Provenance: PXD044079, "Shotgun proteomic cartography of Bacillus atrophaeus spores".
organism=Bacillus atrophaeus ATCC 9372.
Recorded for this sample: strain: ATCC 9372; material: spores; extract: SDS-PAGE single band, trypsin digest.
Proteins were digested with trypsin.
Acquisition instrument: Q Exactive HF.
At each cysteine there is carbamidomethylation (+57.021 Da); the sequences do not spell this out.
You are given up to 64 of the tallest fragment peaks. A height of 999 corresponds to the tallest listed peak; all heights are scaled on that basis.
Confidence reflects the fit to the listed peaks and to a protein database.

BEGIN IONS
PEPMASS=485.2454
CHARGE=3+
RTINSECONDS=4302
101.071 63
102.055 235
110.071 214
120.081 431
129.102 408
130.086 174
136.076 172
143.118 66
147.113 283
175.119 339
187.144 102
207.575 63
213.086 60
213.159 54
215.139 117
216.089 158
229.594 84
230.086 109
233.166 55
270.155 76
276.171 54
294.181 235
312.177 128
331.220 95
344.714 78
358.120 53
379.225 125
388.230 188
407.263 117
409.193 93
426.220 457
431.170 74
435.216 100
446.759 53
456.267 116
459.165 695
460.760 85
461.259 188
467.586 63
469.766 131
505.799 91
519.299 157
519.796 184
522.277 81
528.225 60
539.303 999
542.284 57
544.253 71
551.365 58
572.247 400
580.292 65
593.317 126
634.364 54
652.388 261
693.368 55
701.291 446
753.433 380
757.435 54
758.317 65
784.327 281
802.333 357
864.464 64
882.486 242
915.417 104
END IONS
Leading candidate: M(ox)NNT(-h2o)IETILNHR
Confidence: favoured, 70%
Could also be: M(ox)NNTIE(-h2o)TILNHR (outside chance, 10%)
Neutral mass: 1452.714 Da
Peak assignments (best match): 539.303 = y4, 459.165 = b4, 426.220 = y3, 701.291 = b6, 572.247 = b5, 753.433 = y6, 802.333 = b7, 175.119 = y1, 784.327 = b7-H2O, 652.388 = y5, 882.486 = y7, 102.055 = E immonium, 110.071 = H immonium, 312.177 = y2, 215.139 = int(TI), 915.417 = b8, 187.144 = int(TI-CO), 409.193 = y3-NH3, 522.277 = y4-NH3, 270.155 = y4^2, 431.170 = a4, 544.253 = a5, 864.464 = y7-H2O, 358.120 = b3-H2O